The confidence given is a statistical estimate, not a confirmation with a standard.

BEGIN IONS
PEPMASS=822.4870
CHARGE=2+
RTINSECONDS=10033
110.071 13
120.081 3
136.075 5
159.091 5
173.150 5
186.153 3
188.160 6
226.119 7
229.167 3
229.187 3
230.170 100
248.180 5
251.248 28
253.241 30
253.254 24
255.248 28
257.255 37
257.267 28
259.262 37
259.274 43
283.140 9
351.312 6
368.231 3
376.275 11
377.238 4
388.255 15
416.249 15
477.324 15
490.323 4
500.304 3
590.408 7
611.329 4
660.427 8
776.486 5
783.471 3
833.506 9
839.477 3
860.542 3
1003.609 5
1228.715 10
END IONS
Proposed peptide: [TMT6plex]-WPQGLGWLTK[TMT6plex] 99%
PTMs: a TMT 6/10/11-plex tag on the N-terminus and a TMT 6/10/11-plex tag on K10
Molecular formula: C74[13C]8H124N16[15N]2O17
Share of listed intensity explained: 36%
Source protein: acid phosphatase (MGAL_10B093850, A0A8B6HBX2)
Location: 245-254
Organism: Mytilus galloprovincialis
Stretches of unproven order: P2-Q3, G4-L5
Identified fragments: y1 at 376.275 | y2 at 477.324 | y3 at 590.408 | y4 at 776.486 | y5 at 833.506 | y7 at 1003.609 | y9 at 1228.715 | b1 at 416.249 | a1 at 388.255 | immonium W at 159.091 | whole tag at 230.170

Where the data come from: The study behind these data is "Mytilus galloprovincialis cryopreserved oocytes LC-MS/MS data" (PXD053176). Species of origin: Mytilus galloprovincialis. Sample conditions: material: oocytes; multiplexed conditions: seawater control, DMSO 1.5 M, ethylene glycol 1.5 M, each cryoprotectant with flash freezing or monitored slow freezing; fraction: 8. Digest: trypsin. For these measurements the instrument was LTQ Orbitrap Elite.